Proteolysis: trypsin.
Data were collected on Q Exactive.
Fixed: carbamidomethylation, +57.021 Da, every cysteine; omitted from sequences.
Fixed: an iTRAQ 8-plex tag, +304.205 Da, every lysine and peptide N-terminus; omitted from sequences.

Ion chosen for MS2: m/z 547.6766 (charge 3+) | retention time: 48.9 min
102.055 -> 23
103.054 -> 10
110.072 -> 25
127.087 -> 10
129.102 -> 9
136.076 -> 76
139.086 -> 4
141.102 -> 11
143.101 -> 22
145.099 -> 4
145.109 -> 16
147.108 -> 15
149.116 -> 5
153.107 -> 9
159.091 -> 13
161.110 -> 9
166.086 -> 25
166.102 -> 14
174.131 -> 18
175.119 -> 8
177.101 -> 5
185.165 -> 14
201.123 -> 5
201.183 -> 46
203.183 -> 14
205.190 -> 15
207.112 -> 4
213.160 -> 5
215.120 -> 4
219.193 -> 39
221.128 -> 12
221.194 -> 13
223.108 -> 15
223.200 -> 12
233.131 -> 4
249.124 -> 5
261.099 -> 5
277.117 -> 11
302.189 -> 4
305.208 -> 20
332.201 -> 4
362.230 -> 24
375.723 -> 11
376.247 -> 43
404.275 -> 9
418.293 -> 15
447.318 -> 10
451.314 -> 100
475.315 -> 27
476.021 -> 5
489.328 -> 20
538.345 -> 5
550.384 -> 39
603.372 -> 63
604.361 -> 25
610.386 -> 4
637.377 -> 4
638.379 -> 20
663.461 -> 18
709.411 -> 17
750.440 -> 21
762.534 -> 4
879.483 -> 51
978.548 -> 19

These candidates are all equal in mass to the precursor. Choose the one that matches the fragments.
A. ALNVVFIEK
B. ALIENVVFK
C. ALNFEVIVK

Best fit: C

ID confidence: 99%
Ions assigned: immonium E (102.055), whole tag (305.208), b(1) (376.247), y(1) (451.314), b(2) (489.328), y(2) (550.384), b(3) (603.372), y(3) (663.461), b(4) (750.440), y(4) (762.534), b(5) (879.483), b(6) (978.548)